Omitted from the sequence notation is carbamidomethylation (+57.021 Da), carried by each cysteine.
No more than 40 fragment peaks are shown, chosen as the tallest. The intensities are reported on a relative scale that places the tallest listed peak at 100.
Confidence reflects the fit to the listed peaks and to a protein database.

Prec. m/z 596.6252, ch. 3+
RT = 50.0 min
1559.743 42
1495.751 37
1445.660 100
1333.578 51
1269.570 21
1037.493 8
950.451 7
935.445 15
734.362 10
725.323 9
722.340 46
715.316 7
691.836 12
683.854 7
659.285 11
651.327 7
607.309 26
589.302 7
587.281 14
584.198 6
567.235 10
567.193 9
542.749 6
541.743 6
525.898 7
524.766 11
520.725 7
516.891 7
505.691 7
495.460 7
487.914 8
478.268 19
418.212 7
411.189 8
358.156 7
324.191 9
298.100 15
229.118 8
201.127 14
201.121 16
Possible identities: {"EVILCHSNLDELAM[Oxidation]K": "99%"}
Molecular formula: C75H126N20O26S2 | Theoretical neutral mass: 1786.8594 Da | Bonds covered: 7 of 14 | Protein match: NLR family pyrin domain containing 14 (NLRP14, A0A3Q1LRH3) | Neutral mass: 1786.854 Da
Assignments:
201.121  a2
229.118  b2
324.191  b3-H2O
418.212  y7++
478.268  y4
524.766  b9-H2O++
587.281  y10++
589.302  y5-H2O
607.309  y5
715.316  y12-NH3++
722.340  y6
734.362  b6-H2O
935.445  b8-H2O
1333.578  y11
1495.751  y13-CH4SO
1559.743  y13

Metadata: The analysed material came from Bos taurus. The study compares the proteome of bovine embryos developed in vivo (recovered from superovulated, inseminated donors) with embryos produced in vitro, to assess the maternal contribution to early development. Pools of 4 grade-1 embryos at five stages (4-6 cell, 8-12 cell, morula, compact morula, blastocyst) were analysed by label-free quantitative nanoLC-MS/MS, with 3-4 pools per origin and stage. Enzyme: trypsin. Data were collected on timsTOF.